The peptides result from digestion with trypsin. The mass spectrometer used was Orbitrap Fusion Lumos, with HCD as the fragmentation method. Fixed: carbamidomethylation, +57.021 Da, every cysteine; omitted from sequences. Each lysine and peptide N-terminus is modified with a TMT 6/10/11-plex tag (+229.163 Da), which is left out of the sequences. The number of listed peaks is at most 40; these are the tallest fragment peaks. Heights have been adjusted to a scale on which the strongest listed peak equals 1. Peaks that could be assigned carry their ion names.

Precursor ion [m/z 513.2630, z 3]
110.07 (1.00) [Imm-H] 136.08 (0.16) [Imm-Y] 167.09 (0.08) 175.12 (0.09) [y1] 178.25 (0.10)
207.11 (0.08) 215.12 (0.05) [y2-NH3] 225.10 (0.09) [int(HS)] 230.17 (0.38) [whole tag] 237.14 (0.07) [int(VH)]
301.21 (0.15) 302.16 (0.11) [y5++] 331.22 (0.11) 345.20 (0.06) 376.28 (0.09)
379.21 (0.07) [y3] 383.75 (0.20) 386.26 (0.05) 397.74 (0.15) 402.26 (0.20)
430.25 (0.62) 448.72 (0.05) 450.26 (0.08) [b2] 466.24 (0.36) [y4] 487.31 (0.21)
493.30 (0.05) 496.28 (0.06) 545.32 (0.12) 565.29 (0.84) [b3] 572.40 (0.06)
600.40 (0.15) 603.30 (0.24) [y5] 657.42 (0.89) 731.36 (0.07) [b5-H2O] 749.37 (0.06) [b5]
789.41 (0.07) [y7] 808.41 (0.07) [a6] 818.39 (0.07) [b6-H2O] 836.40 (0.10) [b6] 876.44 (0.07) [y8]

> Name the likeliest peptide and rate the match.
1) YGN(deam)PSSVHSFGR, 99%

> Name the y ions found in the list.
y1, y3, y4, y5, y7 and y8.

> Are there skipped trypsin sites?
Count: 0.